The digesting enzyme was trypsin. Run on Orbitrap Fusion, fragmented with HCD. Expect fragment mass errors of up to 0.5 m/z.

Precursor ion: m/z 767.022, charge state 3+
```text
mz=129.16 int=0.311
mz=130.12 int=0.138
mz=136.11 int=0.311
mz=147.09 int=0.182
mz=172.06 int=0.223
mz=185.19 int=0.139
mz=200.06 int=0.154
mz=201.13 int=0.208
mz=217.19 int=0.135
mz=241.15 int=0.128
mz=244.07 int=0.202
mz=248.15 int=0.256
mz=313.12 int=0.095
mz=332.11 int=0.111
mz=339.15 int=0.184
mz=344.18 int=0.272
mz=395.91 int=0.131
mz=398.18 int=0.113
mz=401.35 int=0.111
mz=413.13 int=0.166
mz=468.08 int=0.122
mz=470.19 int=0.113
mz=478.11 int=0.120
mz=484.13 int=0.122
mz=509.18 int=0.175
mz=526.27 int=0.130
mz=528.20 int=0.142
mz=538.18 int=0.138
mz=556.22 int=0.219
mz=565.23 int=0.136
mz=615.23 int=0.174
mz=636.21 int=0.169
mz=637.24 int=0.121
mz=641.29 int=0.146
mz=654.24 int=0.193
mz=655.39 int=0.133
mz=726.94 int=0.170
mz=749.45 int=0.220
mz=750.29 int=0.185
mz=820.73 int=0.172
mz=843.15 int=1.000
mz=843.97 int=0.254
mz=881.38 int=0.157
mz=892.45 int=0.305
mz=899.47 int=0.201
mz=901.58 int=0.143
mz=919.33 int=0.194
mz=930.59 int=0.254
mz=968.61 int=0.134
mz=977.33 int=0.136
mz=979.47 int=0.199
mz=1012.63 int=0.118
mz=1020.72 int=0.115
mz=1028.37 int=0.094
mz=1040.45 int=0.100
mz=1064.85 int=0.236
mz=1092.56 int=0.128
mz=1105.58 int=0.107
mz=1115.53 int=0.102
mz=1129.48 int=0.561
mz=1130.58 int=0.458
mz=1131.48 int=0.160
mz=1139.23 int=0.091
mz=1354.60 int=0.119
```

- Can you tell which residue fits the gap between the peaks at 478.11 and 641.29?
  Delta = 163.18; match: tyrosine (Y) (residue mass 163.06).

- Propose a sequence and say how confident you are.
  NGSENLPYASHPIDYYTETK (0.99)

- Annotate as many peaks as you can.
  843.15	y14^2
1129.48	y9
1130.58	y9 M+1
129.16	y1-18
136.11	imm Y
248.15	y2
172.06	b2
899.47	y15^2
919.33	y7
147.09	y1
615.23	b6
641.29	y5
565.23	y9^2
241.15	b3-18
484.13	b5-18
478.11	y4